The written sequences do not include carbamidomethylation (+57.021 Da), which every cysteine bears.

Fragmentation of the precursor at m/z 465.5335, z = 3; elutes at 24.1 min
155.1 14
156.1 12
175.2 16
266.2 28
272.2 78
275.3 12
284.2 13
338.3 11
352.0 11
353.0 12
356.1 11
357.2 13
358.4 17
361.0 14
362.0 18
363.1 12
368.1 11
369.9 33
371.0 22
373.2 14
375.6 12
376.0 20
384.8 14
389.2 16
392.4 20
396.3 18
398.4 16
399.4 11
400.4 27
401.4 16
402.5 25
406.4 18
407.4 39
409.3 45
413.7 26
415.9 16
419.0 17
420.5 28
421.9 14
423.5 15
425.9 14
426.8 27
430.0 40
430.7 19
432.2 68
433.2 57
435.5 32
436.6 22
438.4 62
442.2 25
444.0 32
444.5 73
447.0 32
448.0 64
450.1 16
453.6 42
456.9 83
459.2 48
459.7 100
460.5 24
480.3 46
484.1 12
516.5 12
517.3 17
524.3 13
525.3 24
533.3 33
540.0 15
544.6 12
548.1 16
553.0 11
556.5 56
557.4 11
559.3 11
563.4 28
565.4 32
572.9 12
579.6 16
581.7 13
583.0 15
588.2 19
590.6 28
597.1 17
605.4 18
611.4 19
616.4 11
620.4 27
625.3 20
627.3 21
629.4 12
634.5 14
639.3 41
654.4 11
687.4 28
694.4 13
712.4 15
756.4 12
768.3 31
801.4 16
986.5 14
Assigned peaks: 175.2 [y1]; 266.2 [b2]; 272.2 [y2]; 384.8 [b7²⁺]; 409.3 [y3]; 435.5 [y7²⁺]; 459.7 [prec-H2O³⁺]; 480.3 [y4]; 525.3 [b5]; 565.4 [y10²⁺]; 627.3 [y5]; 629.4 [y11²⁺]; 639.3 [b6]; 756.4 [y6]; 768.3 [b7]; 986.5 [b9]
Proposed peptide: HQSDGNEM[Oxidation]AHPR
Match probability: 0.99
Chemical formula: C54H83N21O21S; Calculated monoisotopic mass: 1393.5793 Da; Explained intensity: 22%; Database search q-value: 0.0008; Protein's organism: Pogona vitticeps; Residues whose order the peaks leave open: S3-G5

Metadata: Material from Pogona vitticeps was analysed. Tissue homogenized in RIPA buffer with protease inhibitors, trypsin digestion, nanoLC C18 60 min gradient, Orbitrap Fusion Lumos positive DDA, HCD with ion-trap MS2, label-free quantification, Mascot search. The protease used was trypsin. Spectra were acquired on Orbitrap Fusion Lumos. Low-resolution MS/MS; allow 0.5 m/z on fragment masses.